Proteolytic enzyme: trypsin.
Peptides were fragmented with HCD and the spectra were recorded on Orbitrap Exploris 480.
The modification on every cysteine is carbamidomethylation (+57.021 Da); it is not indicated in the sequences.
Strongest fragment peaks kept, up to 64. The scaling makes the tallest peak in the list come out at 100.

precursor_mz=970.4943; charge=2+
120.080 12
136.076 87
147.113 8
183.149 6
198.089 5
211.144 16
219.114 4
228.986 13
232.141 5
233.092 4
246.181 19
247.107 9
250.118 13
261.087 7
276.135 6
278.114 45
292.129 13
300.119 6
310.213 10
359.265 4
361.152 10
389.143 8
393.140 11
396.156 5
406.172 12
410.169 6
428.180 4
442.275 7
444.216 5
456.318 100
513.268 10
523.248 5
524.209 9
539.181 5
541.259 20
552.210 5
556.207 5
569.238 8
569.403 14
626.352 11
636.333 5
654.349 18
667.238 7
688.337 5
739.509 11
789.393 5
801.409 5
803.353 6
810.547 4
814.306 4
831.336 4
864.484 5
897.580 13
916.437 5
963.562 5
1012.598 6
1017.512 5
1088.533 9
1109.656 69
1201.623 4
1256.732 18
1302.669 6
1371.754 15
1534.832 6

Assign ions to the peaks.
120.080  immonium F
136.076  immonium Y
147.113  y1
183.149  internal-LP-CO
211.144  internal-LP
246.181  y2
250.118  internal-YN-CO
278.114  internal-YN
292.129  b3
300.119  internal-PDS
310.213  internal-PLV
359.265  y3
389.143  b4-NH3
393.140  internal-NYD
406.172  b4
428.180  internal-PDSAG
456.318  y4
541.259  internal-PDSAGL
552.210  b5-NH3
556.207  internal-YNYD
569.238  b5
569.403  y5
667.238  b6-NH3
739.509  y7
810.547  y8
814.306  b7-NH3
831.336  b7
897.580  y9
1012.598  y10
1109.656  y11
1256.732  y12
1371.754  y13
1534.832  y14

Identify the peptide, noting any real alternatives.
GAYNYDFPDSAGLLPLVK
P(correct): 99%
Looks chimeric with: FAGAEYTIALDTIMPDGR, charge 2, m/z 970.97; its peaks: b2 219.114, y2 232.141, b3 276.135, y7 789.393, y9 1017.512, y11 1201.623, y12 1302.669